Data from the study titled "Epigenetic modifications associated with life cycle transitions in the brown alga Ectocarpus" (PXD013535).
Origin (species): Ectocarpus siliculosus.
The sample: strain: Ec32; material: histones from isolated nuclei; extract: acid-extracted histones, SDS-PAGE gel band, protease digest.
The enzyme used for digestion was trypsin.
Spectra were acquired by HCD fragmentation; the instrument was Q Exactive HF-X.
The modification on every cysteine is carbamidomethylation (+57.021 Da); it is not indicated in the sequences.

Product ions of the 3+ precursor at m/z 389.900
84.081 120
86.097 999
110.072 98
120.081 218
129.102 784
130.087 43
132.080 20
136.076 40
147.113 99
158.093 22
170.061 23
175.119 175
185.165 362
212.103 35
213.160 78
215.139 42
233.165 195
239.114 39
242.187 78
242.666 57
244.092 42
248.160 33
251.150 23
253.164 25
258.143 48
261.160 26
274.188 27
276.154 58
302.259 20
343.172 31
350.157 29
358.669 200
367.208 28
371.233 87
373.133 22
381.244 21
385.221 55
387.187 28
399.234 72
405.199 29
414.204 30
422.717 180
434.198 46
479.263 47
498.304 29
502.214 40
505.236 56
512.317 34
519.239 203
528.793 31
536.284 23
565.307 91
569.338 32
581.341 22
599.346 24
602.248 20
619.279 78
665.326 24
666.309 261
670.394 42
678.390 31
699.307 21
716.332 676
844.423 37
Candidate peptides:
1) LRELSALHTK, secure
Calculated mass: 1166.6772 Da
Explained intensity: 40%
Cleavages seen: 7 of 9
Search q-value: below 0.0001
Protein's organism: Ectocarpus siliculosus
Measured neutral mass: 1166.678 Da
Annotated peaks: 84.081: Imm-K-NH3, 86.097: Imm-L/I, 110.072: Imm-H, 129.102: y1-H2O, 130.087: y1-NH3, 147.113: y1, 248.160: y2, 253.164: b2-NH3, 367.208: y3-H2O, 371.233: a3, 385.221: y3, 399.234: b3, 498.304: y4, 512.317: b4, 569.338: y5, 581.341: b5-H2O, 599.346: b5, 670.394: b6
Probably co-isolated: IVLKPNAGSDR (3+, m/z 390.56): 175.119: y1, 213.160: b2, 434.198: y4, 505.236: y5, 619.279: y6, 716.332: y7, 844.423: y8